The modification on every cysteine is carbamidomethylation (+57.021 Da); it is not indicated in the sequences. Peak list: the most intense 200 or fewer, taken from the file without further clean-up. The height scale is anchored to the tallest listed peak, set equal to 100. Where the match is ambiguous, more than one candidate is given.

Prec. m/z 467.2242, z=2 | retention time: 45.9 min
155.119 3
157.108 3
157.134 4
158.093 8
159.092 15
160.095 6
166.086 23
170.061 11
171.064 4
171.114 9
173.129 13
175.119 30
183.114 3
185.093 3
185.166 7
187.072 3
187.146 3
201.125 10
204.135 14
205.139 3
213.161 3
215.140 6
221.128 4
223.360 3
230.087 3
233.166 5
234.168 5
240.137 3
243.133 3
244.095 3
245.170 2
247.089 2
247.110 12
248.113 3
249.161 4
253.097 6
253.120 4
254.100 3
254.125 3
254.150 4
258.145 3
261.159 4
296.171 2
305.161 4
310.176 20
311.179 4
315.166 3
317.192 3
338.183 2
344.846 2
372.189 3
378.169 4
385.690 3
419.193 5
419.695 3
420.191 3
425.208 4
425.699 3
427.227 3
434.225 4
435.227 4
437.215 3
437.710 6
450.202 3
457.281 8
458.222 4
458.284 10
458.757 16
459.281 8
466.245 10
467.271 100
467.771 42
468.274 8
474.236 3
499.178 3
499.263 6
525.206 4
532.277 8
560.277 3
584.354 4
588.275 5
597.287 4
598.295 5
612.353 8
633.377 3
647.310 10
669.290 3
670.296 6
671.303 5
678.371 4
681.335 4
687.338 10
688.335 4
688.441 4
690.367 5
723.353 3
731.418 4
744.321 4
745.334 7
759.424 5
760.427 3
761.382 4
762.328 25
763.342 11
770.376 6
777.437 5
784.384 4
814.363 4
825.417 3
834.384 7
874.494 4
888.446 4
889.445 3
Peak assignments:
| m/z | ion |
|---|---|
| 183.11 | b2-CH4SO |
| 247.11 | b2 |
| 248.11 | b2 isotope |
| 310.18 | y2 |
| 311.18 | y2 isotope |
| 425.21 | y3 |
| 435.23 | prec-CH4SO++ |
| 458.22 | prec-H2O++ |
| 560.28 | b5-CH4SO |
| 588.28 | y4 |
| 670.30 | y5-NH3 |
| 671.30 | y5-NH3 isotope |
| 687.34 | y5 |
| 770.38 | y6-CH4SO |
| 834.38 | y6 |
Suggested sequence: VM(ox)VYDYK, good, 90%
Intensity explained: 12% | Backbone bonds with an ion: 5 of 6 | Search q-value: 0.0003 | Species: Aquifex aeolicus | Stretches of unproven order: Y6-K7
Likely co-fragmented peptide: RVENLFR/2 at m/z 467.27, with y1 175.12, b4 499.26, b5 612.35, b6 759.42, y6 777.44

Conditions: The specimen is from Aquifex aeolicus. Sample details: strain: VF5; material: cells; medium: SME mineral medium with thiosulfate under H2/CO2; time: late exponential phase; extract: total protein extract (5% SDS), S-Trap digestion. The sample was digested using trypsin. Data were collected with HCD fragmentation on Q Exactive.